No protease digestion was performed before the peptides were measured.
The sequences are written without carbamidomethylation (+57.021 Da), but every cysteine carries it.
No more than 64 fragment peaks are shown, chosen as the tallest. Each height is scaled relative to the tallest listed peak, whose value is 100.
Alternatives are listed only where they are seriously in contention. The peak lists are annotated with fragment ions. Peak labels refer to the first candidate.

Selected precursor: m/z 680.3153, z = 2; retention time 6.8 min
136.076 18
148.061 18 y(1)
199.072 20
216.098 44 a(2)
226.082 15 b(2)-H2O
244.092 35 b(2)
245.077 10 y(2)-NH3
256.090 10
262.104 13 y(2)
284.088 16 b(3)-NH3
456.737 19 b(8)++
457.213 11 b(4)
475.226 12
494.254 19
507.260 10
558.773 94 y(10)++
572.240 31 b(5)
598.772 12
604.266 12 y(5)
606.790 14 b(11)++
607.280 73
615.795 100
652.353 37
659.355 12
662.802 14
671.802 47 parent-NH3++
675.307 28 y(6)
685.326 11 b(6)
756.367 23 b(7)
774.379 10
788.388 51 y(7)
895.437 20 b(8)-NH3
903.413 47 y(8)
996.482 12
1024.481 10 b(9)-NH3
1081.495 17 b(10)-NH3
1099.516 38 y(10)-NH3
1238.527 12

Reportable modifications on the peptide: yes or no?
Nope.

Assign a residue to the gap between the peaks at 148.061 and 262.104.
The spacing comes out at 114.043. That corresponds to asparagine (N), residue mass 114.043.

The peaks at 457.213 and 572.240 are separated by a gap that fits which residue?
It works out to 115.027, which fits aspartate (D) (residue mass 115.027).

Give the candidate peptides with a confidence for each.
NEGRDLAREGNE
Match confidence: 99%
Alternatives: none found

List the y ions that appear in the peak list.
y1, y2, y5, y6, y7, y8 and y10.

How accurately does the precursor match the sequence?
The m/z should be 680.3160 in theory, so the error is -1.0 ppm.

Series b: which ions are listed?
b2, b4, b5, b6, b7, b8 and b11.

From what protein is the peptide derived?
Ribulose bisphosphate carboxylase large chain (rbcL, P04991, Medicago sativa), residues 432 to 443; it is shared, with other genes numbering 7.